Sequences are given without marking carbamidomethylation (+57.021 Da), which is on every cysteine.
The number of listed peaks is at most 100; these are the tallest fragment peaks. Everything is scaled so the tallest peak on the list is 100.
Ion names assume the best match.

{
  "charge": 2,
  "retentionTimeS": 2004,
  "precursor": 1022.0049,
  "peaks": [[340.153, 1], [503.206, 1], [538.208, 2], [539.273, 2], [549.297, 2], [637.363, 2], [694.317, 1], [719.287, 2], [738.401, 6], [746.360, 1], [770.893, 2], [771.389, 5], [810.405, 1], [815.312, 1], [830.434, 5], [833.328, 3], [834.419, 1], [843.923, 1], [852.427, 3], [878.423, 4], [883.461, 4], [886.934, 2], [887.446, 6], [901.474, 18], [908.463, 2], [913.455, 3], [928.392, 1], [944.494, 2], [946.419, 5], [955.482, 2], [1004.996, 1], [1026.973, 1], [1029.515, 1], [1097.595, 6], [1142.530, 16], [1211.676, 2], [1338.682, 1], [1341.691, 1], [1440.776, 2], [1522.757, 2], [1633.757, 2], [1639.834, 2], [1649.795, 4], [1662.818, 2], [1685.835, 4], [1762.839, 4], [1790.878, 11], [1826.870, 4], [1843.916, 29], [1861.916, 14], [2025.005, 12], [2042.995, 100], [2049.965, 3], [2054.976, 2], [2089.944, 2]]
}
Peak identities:
m/z 340.153: y3 +SAY
m/z 503.206: y4 +Y
m/z 719.287: y6 +DT
m/z 833.328: y7 +N
m/z 946.419: y8 +L
m/z 1142.530: y10 +PV
m/z 637.363: b6
m/z 738.401: b7 +T
m/z 901.474: b8 +Y
m/z 1097.595: b10 +PV
m/z 549.297: b10++
m/z 770.893: b14++
m/z 852.427: b15++ +Y
m/z 1790.878: b16 +S
m/z 1861.916: b17 +A
m/z 815.312: y7-H2O
m/z 928.392: y8-H2O
m/z 883.461: b8-H2O
m/z 1522.757: b14-H2O
m/z 1685.835: b15-H2O
m/z 843.923: b15-NH3++
m/z 886.934: b16-H2O++
m/z 887.446: b16-NH3++
m/z 1843.916: b17-H2O
m/z 2042.995: precursor
Putative IDs: {"VLSHLSTYPVLNDTYSAY": "99%"}
Chemical formula: C94H139N21O30; Monoisotopic mass: 2041.9997 Da; Explained intensity: 76%; Bonds covered: 10 of 17; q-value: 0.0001; Neutral mass: 2041.995 Da; Specificity: one end was not made by the enzyme; Order not shown by the fragments: V1-S6, P9-V10, D13-T14

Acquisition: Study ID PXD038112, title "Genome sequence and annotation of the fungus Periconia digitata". The sample was sourced from Periconia digitata. Sample details: strain: Y3 (CNCM I-4278); material: mycelium. The proteins were cleaved with trypsin. What were the spectra measured on? timsTOF Pro.